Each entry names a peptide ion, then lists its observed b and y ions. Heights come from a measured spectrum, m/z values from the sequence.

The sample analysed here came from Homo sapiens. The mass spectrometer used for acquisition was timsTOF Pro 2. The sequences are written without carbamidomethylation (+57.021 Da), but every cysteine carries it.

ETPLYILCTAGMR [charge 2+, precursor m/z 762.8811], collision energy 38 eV
mass=434.218;height=545 y(4)
mass=441.234;height=398 b(4)
mass=535.266;height=438 y(5)
mass=604.298;height=869 b(5)
mass=695.296;height=1000 y(6)
mass=717.382;height=438 b(6)
mass=808.380;height=455 y(7)
mass=830.466;height=131 b(7)
mass=921.464;height=619 y(8)
mass=990.496;height=57 b(8)
mass=1084.528;height=903 y(9)
mass=1294.665;height=318 y(11)

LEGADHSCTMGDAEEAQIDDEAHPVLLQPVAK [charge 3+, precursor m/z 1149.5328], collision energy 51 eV
mass=542.330;height=976 y(5)
mass=623.278;height=379 b(6)
mass=737.782;height=1000 b(14) 2+
mass=964.619;height=613 y(9)
mass=971.389;height=548 b(9)
mass=1051.542;height=823 y(19) 2+
mass=1101.678;height=452 y(10)
mass=1102.429;height=573 b(10)

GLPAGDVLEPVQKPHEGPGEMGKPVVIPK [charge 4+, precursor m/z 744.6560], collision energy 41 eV
mass=244.166;height=1000 y(2)
mass=268.166;height=179 b(3)
mass=339.203;height=233 b(4)
mass=357.250;height=443 y(3)
mass=456.318;height=294 y(4)
mass=555.386;height=206 y(5)
mass=652.439;height=618 y(6)
mass=654.871;height=351 y(13) 2+
mass=719.392;height=206 y(14) 2+
mass=780.534;height=302 y(7)
mass=787.922;height=359 y(15) 2+
mass=834.441;height=363 b(16) 2+
mass=836.448;height=313 y(16) 2+
mass=837.556;height=76 y(8)
mass=852.446;height=366 b(9)
mass=900.495;height=538 y(17) 2+
mass=968.596;height=206 y(9)
mass=1014.059;height=489 y(19) 2+
mass=1048.567;height=50 b(11)
mass=1062.585;height=634 y(20) 2+
mass=1070.031;height=553 b(21) 2+
mass=1127.107;height=256 y(21) 2+
mass=1154.660;height=416 y(11)
mass=1176.626;height=378 b(12)
mass=1183.649;height=408 y(22) 2+
mass=1251.713;height=240 y(12)
mass=1308.734;height=370 y(13)

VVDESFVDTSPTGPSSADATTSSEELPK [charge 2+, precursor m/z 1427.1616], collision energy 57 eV
mass=244.166;height=180 y(2)
mass=357.250;height=335 y(3)
mass=486.292;height=768 y(4)
mass=530.246;height=1000 b(5)
mass=615.335;height=634 y(5)
mass=677.314;height=572 b(6)
mass=702.367;height=665 y(6)
mass=776.383;height=531 b(7)
mass=789.399;height=438 y(7)
mass=890.447;height=351 y(8)
mass=891.409;height=820 b(8)
mass=991.494;height=557 y(9)
mass=992.457;height=521 b(9)
mass=1062.531;height=289 y(10)
mass=1079.489;height=428 b(10)
mass=1177.558;height=613 y(11)
mass=1334.611;height=46 b(13)
mass=1335.627;height=150 y(13)
mass=1519.712;height=103 y(15)

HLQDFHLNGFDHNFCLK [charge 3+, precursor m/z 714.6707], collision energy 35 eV
mass=251.150;height=667 b(2)
mass=260.197;height=301 y(2)
mass=379.209;height=202 b(3)
mass=389.685;height=573 b(6) 2+
mass=409.703;height=634 y(6) 2+
mass=420.228;height=1000 y(3)
mass=446.227;height=948 b(7) 2+
mass=494.236;height=544 b(4)
mass=503.249;height=268 b(8) 2+
mass=540.750;height=418 y(8) 2+
mass=567.296;height=235 y(4)
mass=569.261;height=441 y(9) 2+
mass=605.294;height=901 b(10) 2+
mass=641.304;height=484 b(5)
mass=662.807;height=385 b(11) 2+
mass=681.339;height=296 y(5)
mass=682.824;height=460 y(11) 2+
mass=751.354;height=423 y(12) 2+
mass=778.363;height=723 b(6)
mass=788.358;height=709 b(13) 2+
mass=818.398;height=587 y(6)
mass=824.888;height=272 y(13) 2+
mass=861.892;height=484 b(14) 2+
mass=891.447;height=277 b(7)
mass=933.425;height=652 y(7)
mass=941.908;height=620 b(15) 2+
mass=946.431;height=896 y(15) 2+
mass=998.450;height=324 b(16) 2+
mass=1002.973;height=225 y(16) 2+
mass=1137.515;height=394 y(9)
mass=1251.557;height=390 y(10)
mass=1324.607;height=347 b(11)

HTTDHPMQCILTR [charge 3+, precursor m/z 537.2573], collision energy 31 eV
mass=239.114;height=323 b(2)
mass=296.627;height=476 b(5) 2+
mass=345.154;height=263 b(6) 2+
mass=389.251;height=234 y(3)
mass=455.188;height=536 b(4)
mass=461.236;height=373 y(7) 2+
mass=474.703;height=468 b(8) 2+
mass=502.335;height=222 y(4)
mass=509.762;height=364 y(8) 2+
mass=578.292;height=373 y(9) 2+
mass=592.247;height=1000 b(5)
mass=662.365;height=476 y(5)
mass=686.329;height=177 y(11) 2+
mass=689.300;height=269 b(6)
mass=736.853;height=539 y(12) 2+
mass=790.424;height=867 y(6)
mass=921.464;height=595 y(7)
mass=948.399;height=231 b(8)
mass=1018.517;height=544 y(8)
mass=1108.430;height=177 b(9)

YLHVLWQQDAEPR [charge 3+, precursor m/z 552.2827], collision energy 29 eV
mass=272.172;height=827 y(2)
mass=401.214;height=519 y(3)
mass=414.214;height=663 b(3)
mass=472.251;height=342 y(4)
mass=513.282;height=481 b(4)
mass=587.278;height=490 y(5)
mass=626.366;height=486 b(5)
mass=715.337;height=1000 y(6)
mass=812.445;height=407 b(6)
mass=843.396;height=337 y(7)
mass=940.504;height=457 b(7)

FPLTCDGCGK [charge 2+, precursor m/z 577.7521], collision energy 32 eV
mass=358.213;height=465 b(3)
mass=364.165;height=494 y(3)
mass=421.186;height=1000 y(4)
mass=459.260;height=453 b(4)
mass=536.213;height=323 y(5)
mass=696.244;height=804 y(6)
mass=734.318;height=478 b(6)
mass=797.292;height=727 y(7)
mass=910.376;height=416 y(8)
mass=1007.428;height=302 y(9)
mass=1008.391;height=86 b(9)

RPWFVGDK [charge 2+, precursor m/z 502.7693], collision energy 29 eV
mass=262.140;height=944 y(2)
mass=319.161;height=766 y(3)
mass=418.230;height=748 y(4)
mass=440.240;height=1000 b(3)
mass=587.309;height=888 b(4)
mass=686.377;height=448 b(5)
mass=743.399;height=580 b(6)
mass=751.377;height=486 y(6)
mass=848.430;height=243 y(7)
mass=858.426;height=888 b(7)

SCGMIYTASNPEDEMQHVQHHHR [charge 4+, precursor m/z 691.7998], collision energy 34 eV
mass=305.091;height=601 b(3)
mass=312.178;height=642 y(2)
mass=436.132;height=515 b(4)
mass=669.815;height=611 y(10) 2+
mass=712.279;height=843 b(6)
mass=714.354;height=470 y(5)
mass=791.850;height=1000 y(12) 2+
mass=813.423;height=465 y(6)
mass=840.376;height=455 y(13) 2+
mass=884.364;height=369 b(8)
mass=897.398;height=465 y(14) 2+
mass=940.914;height=359 y(15) 2+
mass=950.482;height=348 y(7)
mass=1108.488;height=576 y(18) 2+

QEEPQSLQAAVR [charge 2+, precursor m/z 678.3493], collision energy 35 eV
mass=258.108;height=674 b(2)
mass=345.224;height=342 y(3)
mass=387.151;height=558 b(3)
mass=416.262;height=316 y(4)
mass=544.320;height=1000 y(5)
mass=612.262;height=610 b(5)
mass=657.404;height=626 y(6)
mass=744.436;height=495 y(7)
mass=872.495;height=132 y(8)
mass=940.437;height=326 b(8)
mass=969.548;height=900 y(9)
mass=1098.590;height=584 y(10)
mass=1227.633;height=490 y(11)